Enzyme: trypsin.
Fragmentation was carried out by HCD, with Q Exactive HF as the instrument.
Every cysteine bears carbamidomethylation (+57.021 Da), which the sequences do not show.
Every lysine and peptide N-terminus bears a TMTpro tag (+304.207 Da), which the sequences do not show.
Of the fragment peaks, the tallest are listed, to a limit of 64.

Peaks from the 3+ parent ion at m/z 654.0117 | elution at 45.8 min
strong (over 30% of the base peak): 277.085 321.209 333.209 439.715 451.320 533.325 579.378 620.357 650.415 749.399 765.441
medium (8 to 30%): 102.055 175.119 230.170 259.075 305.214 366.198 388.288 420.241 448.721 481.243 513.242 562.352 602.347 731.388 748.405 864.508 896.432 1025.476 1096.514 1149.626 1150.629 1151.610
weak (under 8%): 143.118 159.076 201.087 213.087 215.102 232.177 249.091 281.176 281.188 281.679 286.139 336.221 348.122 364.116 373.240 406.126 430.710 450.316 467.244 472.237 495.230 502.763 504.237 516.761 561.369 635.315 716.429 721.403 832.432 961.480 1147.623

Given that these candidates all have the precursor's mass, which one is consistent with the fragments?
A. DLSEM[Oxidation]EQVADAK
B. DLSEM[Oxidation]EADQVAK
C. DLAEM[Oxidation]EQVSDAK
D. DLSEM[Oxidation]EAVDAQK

Which one? D, DLSEM[Oxidation]EAVDAQK. Matches (b and y ions) = 7 for A, 9 for B, 3 for C and 12 for D.

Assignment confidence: almost certain
What each peak is:
b4	749.40
y1	451.32
int(EM[Oxidation])	277.09
b3	620.36
y4	765.44
b2	533.33
y2	579.38
y3	650.42
b1	420.24
int(EM[Oxidation]-H2O)	259.08
imm. E	102.06
y2-NH3	562.35
b3-H2O	602.35
tag ion	305.21
b6	1025.48
b5	896.43
y5	864.51
b4-H2O	731.39
b7	1096.51
b6-CH4SO	961.48
a4	721.40
y2-NH3++	281.68
int(EA)	201.09
int(VD)	215.10
b5-CH4SO	832.43
y2-H2O	561.37
y8-CH4SO	1147.62
int(M[Oxidation]EA)	348.12
int(SEM[Oxidation])	364.12
int(EM[Oxidation]E)	406.13
int(AVD)	286.14
int(EM[Oxidation]-CO)	249.09